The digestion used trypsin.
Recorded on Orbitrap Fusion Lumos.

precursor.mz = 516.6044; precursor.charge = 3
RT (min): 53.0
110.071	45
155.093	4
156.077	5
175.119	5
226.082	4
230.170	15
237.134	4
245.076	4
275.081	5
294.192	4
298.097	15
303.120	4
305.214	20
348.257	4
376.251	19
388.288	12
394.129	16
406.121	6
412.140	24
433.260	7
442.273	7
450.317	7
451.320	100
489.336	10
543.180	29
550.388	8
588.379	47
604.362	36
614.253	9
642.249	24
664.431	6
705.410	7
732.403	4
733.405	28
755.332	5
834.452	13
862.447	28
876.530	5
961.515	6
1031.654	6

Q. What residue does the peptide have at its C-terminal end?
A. Lysine [K].

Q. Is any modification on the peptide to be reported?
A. Yes, namely carbamidomethylation on C2 and a TMTpro tag on K10.

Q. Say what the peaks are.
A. y1 +K(+304.21) at 451.320; y2 +V at 550.388; y3 +N at 664.431; b2 +HC(+57.02) at 298.097; b3 +N at 412.140; b4 +M at 543.180; b5 +V at 642.249; b6 +L at 755.332; b3-H2O at 394.129; a5 at 614.253; internal C(+57.02)N at 275.081; internal C(+57.02)NM at 406.121; imm(H) at 110.071; tag ion at 305.214

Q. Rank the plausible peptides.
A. HC(+57.02)NMVLENVK(+304.21) - near certain

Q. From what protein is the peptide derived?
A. Small nuclear ribonucleoprotein Sm D2 (Snrpd2, P62317), residues 62 to 71.

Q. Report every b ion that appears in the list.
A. b2, b3, b4, b5 and b6.